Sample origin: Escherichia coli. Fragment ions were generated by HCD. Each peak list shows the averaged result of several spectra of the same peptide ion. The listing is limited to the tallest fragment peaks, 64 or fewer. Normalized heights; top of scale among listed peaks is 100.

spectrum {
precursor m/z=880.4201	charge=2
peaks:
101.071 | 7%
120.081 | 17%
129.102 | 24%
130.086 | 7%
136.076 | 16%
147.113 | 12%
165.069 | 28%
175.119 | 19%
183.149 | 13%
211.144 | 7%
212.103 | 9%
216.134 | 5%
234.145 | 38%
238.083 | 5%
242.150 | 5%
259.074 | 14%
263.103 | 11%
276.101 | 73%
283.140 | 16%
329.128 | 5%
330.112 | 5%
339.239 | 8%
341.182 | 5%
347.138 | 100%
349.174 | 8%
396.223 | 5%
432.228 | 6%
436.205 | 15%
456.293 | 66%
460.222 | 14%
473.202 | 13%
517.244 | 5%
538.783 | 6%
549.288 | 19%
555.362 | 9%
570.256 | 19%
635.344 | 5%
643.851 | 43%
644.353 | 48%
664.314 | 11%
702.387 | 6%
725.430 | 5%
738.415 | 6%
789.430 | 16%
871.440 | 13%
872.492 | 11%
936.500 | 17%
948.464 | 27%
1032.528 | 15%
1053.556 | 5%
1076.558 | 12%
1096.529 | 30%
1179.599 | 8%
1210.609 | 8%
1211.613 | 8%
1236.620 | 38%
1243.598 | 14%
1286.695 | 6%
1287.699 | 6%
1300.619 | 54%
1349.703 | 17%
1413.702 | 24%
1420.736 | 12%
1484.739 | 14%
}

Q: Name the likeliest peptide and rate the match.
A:
#1 M[Oxidation]QALGFC[Carbamidomethyl]FSM[Oxidation]VPAIR (prob. 0.99)

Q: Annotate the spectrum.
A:
mz,ion
101.071,immonium Q
120.081,immonium F
175.119,y1
212.103,b2-CH4SO
242.150,internal ALG
259.074,b2-NH3
276.101,b2
283.140,b3-CH4SO
329.128,b3-H2O
330.112,b3-NH3
347.138,b3
396.223,b4-CH4SO
432.228,a4
456.293,y4
460.222,b4
517.244,b5
555.362,y5
664.314,b6
725.430,y7-CH4SO
789.430,y7
872.492,y8-CH4SO
936.500,y8
1032.528,y9-CH4SO
1096.529,y9
1179.599,y10-CH4SO
1236.620,y11-CH4SO
1243.598,y10
1300.619,y11
1349.703,y12-CH4SO
1413.702,y12
1420.736,y13-CH4SO
1484.739,y13